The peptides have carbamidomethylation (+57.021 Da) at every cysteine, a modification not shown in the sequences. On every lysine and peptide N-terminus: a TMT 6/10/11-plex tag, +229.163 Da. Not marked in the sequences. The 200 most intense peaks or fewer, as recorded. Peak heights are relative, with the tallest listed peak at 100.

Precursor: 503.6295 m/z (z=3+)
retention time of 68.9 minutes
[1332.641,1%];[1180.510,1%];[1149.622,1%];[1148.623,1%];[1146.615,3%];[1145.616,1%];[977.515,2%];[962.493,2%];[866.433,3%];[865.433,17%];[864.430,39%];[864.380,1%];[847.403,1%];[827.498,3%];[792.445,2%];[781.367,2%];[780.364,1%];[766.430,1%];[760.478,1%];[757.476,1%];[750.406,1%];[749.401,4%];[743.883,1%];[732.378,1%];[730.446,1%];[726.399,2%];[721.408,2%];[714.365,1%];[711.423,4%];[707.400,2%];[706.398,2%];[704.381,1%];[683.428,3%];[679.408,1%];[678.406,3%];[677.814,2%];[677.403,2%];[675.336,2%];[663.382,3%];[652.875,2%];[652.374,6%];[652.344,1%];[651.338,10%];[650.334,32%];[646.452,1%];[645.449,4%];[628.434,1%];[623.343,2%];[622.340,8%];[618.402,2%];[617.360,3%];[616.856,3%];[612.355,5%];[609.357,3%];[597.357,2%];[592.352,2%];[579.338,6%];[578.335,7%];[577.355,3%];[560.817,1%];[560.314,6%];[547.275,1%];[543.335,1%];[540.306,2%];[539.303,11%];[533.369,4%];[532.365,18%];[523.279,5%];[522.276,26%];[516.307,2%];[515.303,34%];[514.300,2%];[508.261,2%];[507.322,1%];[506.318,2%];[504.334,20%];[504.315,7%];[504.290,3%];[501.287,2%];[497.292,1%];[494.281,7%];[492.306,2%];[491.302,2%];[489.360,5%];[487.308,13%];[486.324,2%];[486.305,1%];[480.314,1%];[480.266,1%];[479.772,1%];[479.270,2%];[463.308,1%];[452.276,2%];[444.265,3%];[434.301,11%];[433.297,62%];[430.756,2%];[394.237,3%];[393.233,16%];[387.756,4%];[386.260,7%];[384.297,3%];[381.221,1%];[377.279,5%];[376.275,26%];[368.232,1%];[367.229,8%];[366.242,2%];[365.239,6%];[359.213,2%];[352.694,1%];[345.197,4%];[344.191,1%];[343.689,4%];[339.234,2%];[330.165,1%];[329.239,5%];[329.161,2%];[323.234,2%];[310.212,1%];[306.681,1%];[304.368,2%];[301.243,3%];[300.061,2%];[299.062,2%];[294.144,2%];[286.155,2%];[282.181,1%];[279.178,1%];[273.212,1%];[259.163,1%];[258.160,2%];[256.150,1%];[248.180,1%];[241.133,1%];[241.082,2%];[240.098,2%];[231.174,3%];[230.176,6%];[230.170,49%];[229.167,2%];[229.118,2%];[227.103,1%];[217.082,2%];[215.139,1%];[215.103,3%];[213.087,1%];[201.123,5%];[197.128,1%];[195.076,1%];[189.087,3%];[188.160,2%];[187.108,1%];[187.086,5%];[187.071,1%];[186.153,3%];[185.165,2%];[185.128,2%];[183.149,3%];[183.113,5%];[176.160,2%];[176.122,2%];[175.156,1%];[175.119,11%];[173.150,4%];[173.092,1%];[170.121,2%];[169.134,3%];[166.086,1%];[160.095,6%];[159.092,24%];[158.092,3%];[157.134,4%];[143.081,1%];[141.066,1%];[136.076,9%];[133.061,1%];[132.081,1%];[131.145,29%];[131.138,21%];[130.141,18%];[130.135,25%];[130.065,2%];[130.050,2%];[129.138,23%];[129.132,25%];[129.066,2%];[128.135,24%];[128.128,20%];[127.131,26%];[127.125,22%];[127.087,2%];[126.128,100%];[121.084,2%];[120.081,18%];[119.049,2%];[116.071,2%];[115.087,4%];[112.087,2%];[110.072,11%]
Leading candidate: YEQVDLVGK
How sure: 0.99
Calculated mass: 1507.8652 Da
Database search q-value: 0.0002
Source protein: ATP-dependent RNA helicase DDX50 (DDX50, Q9BQ39)
Residues: 345-353
Species: Homo sapiens
Order not fixed by the main ion series: none
Marked peaks: {"126.128": "reporter ion", "127.125": "reporter ion", "127.131": "reporter ion", "128.128": "reporter ion", "128.135": "reporter ion", "129.132": "reporter ion", "129.138": "reporter ion", "130.135": "reporter ion", "130.141": "reporter ion", "131.138": "reporter ion", "131.145": "reporter ion", "136.076": "imm. Y", "230.170": "whole tag", "231.174": "whole tag isotope", "365.239": "a1", "366.242": "a1 isotope", "376.275": "y1", "377.279": "y1 isotope", "393.233": "b1", "394.237": "b1 isotope", "433.297": "y2", "434.301": "y2 isotope", "494.281": "a2", "522.276": "b2", "523.279": "b2 isotope", "532.365": "y3", "533.369": "y3 isotope", "622.340": "a3", "623.343": "a3 isotope", "645.449": "y4", "646.452": "y4 isotope", "650.334": "b3", "651.338": "b3 isotope", "652.344": "b3 2nd isotope", "721.408": "a4", "732.378": "b4-NH3", "749.401": "b4", "750.406": "b4 isotope", "760.478": "y5", "847.403": "b5-NH3", "864.430": "b5", "865.433": "b5 isotope", "866.433": "b5 2nd isotope", "977.515": "b6"}

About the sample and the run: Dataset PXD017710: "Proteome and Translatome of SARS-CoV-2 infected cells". organism=Homo sapiens. Recorded for this sample: run type: fraction series; material: cells; fraction: 3. The digestion used trypsin. Instrument: Q Exactive HF, HCD.